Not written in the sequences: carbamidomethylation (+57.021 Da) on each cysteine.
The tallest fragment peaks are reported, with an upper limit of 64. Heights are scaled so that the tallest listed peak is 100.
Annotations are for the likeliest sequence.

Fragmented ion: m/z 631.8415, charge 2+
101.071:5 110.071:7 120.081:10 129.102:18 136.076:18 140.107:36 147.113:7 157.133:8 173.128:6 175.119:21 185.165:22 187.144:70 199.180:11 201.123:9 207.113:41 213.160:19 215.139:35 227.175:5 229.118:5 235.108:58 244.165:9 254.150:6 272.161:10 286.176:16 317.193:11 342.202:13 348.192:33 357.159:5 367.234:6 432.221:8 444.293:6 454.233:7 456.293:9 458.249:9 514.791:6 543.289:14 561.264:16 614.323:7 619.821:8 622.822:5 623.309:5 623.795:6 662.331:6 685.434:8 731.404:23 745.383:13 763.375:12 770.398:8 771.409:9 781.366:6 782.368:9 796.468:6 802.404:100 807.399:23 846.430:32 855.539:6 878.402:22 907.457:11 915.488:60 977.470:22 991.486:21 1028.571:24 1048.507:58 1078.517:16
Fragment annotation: y7 at 802.404; y8 at 915.488; b2 at 235.108; a2 at 207.113; b3 at 348.192; y9 at 1028.571; y1 at 175.119; Imm-Y at 136.076; y5 at 561.264; y6 at 745.383; y3 at 317.193; y8^2 at 458.249; y4 at 432.221; y9^2 at 514.791
Call: AYLLGK(prop)EDAAR (confidence 90%)
Molecular formula: C56H91N15O18
Theoretical neutral mass: 1261.6667 Da
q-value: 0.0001
Taxon: Homo sapiens
Observed mass: 1261.668 Da
Residues the ladder does not order: A1-Y2

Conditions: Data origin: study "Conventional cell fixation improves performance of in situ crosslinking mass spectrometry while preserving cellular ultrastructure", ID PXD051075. The study's record names Escherichia coli and Homo sapiens. Sample conditions: strain: A549; material: cells; treatment: 4% formaldehyde fixation; dose: 1 mM labeling reagent; time: 30 min labeling; medium: Ham's F-12K with 10% FBS. enzyme=trypsin. Tandem mass spectra were obtained on Orbitrap Eclipse by means of HCD fragmentation.